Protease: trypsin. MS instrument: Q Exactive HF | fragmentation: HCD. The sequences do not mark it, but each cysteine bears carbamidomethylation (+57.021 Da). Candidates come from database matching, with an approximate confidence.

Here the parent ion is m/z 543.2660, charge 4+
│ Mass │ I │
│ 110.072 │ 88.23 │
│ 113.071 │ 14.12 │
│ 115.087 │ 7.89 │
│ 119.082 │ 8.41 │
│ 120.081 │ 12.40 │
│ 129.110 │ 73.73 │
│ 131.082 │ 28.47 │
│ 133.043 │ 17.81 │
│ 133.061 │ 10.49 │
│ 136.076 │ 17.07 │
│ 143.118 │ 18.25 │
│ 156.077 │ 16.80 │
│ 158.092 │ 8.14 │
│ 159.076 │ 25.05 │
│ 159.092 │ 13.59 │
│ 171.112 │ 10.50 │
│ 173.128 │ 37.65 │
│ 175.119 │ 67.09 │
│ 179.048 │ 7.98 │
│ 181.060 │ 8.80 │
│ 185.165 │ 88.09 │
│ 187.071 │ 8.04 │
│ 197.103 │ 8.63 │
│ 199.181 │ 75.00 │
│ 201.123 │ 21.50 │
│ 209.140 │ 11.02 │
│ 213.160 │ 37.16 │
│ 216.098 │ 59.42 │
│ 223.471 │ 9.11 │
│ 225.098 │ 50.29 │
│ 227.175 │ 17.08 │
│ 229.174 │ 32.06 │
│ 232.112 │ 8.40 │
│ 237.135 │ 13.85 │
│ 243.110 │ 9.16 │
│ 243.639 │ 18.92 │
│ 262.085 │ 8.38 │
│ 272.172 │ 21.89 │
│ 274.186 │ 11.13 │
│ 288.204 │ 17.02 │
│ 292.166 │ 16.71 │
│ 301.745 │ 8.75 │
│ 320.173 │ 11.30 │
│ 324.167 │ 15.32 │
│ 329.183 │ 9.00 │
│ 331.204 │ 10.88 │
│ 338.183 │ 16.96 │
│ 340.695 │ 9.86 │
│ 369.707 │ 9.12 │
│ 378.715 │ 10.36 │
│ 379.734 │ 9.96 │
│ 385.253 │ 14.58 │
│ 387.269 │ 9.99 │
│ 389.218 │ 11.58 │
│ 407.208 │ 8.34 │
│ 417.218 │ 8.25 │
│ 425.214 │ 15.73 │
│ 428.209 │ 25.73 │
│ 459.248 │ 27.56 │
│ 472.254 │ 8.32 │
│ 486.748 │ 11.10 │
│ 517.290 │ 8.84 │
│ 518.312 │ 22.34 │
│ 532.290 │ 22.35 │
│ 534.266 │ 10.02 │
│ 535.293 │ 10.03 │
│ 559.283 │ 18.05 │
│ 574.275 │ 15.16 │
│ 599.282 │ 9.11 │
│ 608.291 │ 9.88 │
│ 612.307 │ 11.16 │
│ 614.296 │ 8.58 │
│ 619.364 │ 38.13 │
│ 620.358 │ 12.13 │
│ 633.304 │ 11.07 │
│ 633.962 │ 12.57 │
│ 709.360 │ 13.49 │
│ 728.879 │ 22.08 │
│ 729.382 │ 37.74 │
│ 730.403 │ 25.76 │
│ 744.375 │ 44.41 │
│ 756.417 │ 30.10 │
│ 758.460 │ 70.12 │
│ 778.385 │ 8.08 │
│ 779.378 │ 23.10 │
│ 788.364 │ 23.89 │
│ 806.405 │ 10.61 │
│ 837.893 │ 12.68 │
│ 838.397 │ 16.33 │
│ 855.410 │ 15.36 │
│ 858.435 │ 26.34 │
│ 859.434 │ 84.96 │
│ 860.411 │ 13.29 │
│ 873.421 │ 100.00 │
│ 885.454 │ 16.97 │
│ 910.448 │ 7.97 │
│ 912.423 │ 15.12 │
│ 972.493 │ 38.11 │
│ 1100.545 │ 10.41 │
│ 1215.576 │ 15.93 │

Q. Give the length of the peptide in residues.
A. Its length is 19 residues.

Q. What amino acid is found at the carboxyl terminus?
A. It is arginine (R).

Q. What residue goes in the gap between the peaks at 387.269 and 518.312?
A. Gap of 131.043 observed, consistent with residue mass 131.040 for methionine (M).

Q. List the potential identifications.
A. ASISHVTCVDQSEHTMVLR
Estimated confidence: 99%

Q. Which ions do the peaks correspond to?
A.
m/z 110.072: Imm-H
m/z 131.082: a2
m/z 133.043: Imm-C(cam)
m/z 158.092: y1-17
m/z 159.076: b2
m/z 175.119: y1
m/z 288.204: y2
m/z 320.173: int(ISH-18)
m/z 324.167: int(SHV)
m/z 338.183: int(ISH)
m/z 369.707: y6-18(2+)
m/z 378.715: y6(2+)
m/z 387.269: y3
m/z 425.214: int(SISH)
m/z 486.748: y8(2+)
m/z 518.312: y4
m/z 599.282: y10-18(2+)
m/z 608.291: y10(2+)
m/z 619.364: y5
m/z 756.417: y6
m/z 788.364: y13(2+)
m/z 837.893: y14(2+)
m/z 838.397: b8-18
m/z 885.454: y7
m/z 972.493: y8
m/z 1100.545: y9
m/z 1215.576: y10

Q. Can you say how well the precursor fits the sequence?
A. Taking 543.2649 as the calculated m/z, the error equals +1.9 ppm.

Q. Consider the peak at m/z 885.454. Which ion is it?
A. m/z 885.454 is y7: the last 7 residues (EHTMVLR), charge 1+.

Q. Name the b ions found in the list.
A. b2.